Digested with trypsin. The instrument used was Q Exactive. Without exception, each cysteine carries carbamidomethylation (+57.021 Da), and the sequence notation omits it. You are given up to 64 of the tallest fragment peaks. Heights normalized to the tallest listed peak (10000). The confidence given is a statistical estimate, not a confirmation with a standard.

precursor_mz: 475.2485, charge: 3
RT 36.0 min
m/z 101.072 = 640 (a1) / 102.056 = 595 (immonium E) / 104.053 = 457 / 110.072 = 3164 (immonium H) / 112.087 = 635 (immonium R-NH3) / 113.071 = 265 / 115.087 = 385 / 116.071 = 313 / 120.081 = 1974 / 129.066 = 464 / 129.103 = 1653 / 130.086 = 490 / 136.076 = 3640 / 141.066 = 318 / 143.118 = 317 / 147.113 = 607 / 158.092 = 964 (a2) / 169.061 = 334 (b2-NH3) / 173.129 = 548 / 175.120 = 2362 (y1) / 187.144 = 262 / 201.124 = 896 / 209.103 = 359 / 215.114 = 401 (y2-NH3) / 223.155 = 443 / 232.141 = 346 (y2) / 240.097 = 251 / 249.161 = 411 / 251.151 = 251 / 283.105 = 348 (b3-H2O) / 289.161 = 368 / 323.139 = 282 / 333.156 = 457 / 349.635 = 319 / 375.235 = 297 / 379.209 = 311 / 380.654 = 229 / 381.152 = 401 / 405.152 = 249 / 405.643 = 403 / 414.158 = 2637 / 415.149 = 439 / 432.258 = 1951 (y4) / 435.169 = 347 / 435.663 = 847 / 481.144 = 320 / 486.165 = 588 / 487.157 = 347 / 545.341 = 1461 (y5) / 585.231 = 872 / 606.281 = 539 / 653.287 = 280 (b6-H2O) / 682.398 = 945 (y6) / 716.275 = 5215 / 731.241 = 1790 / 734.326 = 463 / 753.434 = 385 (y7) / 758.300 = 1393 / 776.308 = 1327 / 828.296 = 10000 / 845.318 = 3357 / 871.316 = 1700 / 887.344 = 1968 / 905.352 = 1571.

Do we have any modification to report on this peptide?
No, there is none to report.

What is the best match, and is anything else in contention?
* QGDLEQAHISLGR, probability 99%

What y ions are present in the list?
y1, y2, y4, y5, y6 and y7.

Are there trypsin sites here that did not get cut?
There are none.

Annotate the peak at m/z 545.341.
The ion y5 gives the peak at m/z 545.341; it corresponds to the last 5 residues (ISLGR), charge 1+.

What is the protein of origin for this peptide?
Tetratricopeptide repeat protein (HMPREF9195_01820, A0AA87NKS7, Treponema medium), residues 19 to 31.